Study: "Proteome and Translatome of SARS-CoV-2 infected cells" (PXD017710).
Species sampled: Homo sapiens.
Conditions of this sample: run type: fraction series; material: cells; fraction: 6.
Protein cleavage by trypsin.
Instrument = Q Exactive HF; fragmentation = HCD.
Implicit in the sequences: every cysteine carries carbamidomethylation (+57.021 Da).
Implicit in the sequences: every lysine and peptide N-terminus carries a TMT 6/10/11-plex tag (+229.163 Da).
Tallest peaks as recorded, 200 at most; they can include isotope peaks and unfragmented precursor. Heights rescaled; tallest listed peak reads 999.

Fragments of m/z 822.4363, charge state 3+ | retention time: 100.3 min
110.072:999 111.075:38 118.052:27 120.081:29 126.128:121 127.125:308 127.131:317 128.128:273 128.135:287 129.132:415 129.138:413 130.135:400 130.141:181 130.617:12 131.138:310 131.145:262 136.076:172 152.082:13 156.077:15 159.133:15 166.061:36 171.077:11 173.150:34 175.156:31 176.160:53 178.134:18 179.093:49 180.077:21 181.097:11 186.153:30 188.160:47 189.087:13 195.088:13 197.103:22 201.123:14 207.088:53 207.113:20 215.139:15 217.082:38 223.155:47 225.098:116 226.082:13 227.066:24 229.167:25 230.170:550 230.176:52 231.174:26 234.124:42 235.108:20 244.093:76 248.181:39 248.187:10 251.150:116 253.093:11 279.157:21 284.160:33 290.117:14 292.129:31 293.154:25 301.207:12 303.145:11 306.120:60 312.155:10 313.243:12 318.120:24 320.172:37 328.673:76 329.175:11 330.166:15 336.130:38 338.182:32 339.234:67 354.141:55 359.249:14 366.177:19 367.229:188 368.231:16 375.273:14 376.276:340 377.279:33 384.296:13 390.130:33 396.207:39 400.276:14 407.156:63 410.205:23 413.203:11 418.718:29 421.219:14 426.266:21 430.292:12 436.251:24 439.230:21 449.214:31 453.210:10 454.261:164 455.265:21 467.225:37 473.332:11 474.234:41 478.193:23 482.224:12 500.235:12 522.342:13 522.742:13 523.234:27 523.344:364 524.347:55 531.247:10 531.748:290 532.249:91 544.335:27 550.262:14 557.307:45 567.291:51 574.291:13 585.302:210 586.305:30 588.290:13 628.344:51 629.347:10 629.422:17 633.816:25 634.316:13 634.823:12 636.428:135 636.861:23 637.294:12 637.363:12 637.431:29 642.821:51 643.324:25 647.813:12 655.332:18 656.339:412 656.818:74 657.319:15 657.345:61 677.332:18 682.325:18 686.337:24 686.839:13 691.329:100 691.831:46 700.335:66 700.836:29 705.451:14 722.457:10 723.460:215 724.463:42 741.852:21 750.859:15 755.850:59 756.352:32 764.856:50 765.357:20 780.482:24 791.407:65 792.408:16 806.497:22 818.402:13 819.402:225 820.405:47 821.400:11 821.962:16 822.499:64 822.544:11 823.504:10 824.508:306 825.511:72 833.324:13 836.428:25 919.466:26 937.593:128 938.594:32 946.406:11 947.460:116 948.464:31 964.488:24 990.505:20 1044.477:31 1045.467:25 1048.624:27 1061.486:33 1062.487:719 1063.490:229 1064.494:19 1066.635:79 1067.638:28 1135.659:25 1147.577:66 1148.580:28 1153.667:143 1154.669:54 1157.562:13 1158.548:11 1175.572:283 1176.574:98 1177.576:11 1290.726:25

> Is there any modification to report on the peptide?
Modifications to report: none.

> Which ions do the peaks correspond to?
y1 at 376.276, y2 at 523.344, y3 at 636.428, y4 at 723.460, y5 at 824.508, y6 at 937.593, y7 at 1066.635, y8 at 1153.667, y9 at 1290.726, b1 at 367.229, b2 at 454.261, b3 at 585.302, b3++ at 293.154, b4 at 656.339, b4++ at 328.673, b5 at 819.402, b5++ at 410.205, b6 at 947.460, b6++ at 474.234, b7 at 1062.487, b7++ at 531.748, b8 at 1175.572, b8++ at 588.290, b9++ at 656.818, b10++ at 700.335, b11++ at 764.856, y1-NH3 at 359.249, y4-H2O at 705.451, y5-H2O at 806.497, y7-H2O at 1048.624, y8-H2O at 1135.659, y9-H2O++ at 636.861, b2-H2O at 436.251, b3-H2O at 567.291, b7-H2O at 1044.477, b7-NH3 at 1045.467, b7-H2O++ at 522.742, b7-NH3++ at 523.234, b8-H2O at 1157.562, b8-NH3 at 1158.548, b9-H2O++ at 647.813, b10-H2O++ at 691.329, b11-H2O++ at 755.850, a1 at 339.234, a2 at 426.266, a3 at 557.307, a4 at 628.344, a5 at 791.407, a6 at 919.466, a8 at 1147.577, internal-TS-H2O at 171.077, internal-TS at 189.087, internal-HS-CO at 197.103, internal-SL at 201.123, internal-HS-H2O at 207.088, internal-AY-CO at 207.113, internal-IT at 215.139, internal-SE at 217.082, internal-LH-CO at 223.155, internal-HS at 225.098, internal-AY at 235.108, internal-QD at 244.093, internal-LH at 251.150, internal-SMA at 290.117, internal-YQ at 292.129, internal-SEI-H2O at 312.155, internal-LHS-H2O at 320.172, internal-SEI at 330.166, internal-HSE-H2O at 336.130, internal-LHS at 338.182, internal-HSE at 354.141, internal-DLH at 366.177, internal-YQD at 407.156, internal-DLHS at 453.210, internal-LHSE at 467.225, internal-AYQD at 478.193, imm(H) at 110.072, imm(F) at 120.081, imm(Y) at 136.076, tag ion at 230.170, reporter at 126.128, reporter at 127.125, reporter at 127.131, reporter at 128.128, reporter at 128.135, reporter at 129.132, reporter at 129.138, reporter at 130.135, reporter at 130.141, reporter at 131.138, reporter at 131.145, imm(H) isotope at 111.075, tag ion isotope at 231.174, b4++ isotope at 329.175, b1 isotope at 368.231, y1 isotope at 377.279, b2 isotope at 455.265, y2 isotope at 524.347, b7++ isotope at 532.249, b3 isotope at 586.305, a4 isotope at 629.347, y9-H2O++ isotope at 637.363, b9++ isotope at 657.319, b4 isotope at 657.345, b10-H2O++ isotope at 691.831, b10++ isotope at 700.836, y4 isotope at 724.463, b11-H2O++ isotope at 756.352, b11++ isotope at 765.357, a5 isotope at 792.408, b5 isotope at 820.405, y5 isotope at 825.511, y6 isotope at 938.594, b6 isotope at 948.464, b7 isotope at 1063.490, b7 2nd isotope at 1064.494, y7 isotope at 1067.638, a8 isotope at 1148.580, y8 isotope at 1154.669, b8 isotope at 1176.574, b8 2nd isotope at 1177.576

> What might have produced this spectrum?
HSMAYQDLHSEITSLFK (very strong)

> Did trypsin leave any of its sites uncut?
No site was missed.